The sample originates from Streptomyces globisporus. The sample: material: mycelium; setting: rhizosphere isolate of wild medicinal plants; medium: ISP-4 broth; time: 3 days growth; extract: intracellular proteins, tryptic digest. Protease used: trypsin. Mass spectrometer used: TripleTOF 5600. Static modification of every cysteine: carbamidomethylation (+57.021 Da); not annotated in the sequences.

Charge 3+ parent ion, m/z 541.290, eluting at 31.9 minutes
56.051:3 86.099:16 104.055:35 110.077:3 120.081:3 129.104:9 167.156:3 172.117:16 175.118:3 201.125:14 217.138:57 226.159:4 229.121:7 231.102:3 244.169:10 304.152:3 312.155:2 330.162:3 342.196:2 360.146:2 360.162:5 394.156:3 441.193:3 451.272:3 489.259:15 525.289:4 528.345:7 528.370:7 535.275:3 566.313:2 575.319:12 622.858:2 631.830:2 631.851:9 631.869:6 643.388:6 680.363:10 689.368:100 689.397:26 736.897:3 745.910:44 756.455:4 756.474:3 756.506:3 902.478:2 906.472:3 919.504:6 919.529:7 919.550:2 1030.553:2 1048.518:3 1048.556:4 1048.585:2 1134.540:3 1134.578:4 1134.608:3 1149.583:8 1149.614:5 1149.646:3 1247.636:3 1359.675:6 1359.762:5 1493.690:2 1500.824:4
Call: MLDLTEYLDRKPK
Assignment confidence: firm
Formula: C72H120N18O22S
Calculated mass: 1620.8545 Da
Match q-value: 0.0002
Measured neutral mass: 1620.848 Da
Residues the ladder does not order: R10-K11, P12-K13
Explained peaks: y2 at 244.169; y4 at 528.370; y5 at 643.388; y6 at 756.474; y7 at 919.529; y8 at 1048.585; y9 at 1149.614; y9++ at 575.319; y10++ at 631.851; y11++ at 689.368; y12++ at 745.910; b3 at 360.162; y1-H2O at 129.104; y7-H2O++ at 451.272; y8-H2O at 1030.553; y9-H2O++ at 566.313; y10-H2O++ at 622.858; y11-H2O++ at 680.363; y12-H2O++ at 736.897; a2 at 217.138; immonium L/I at 86.099; immonium M at 104.055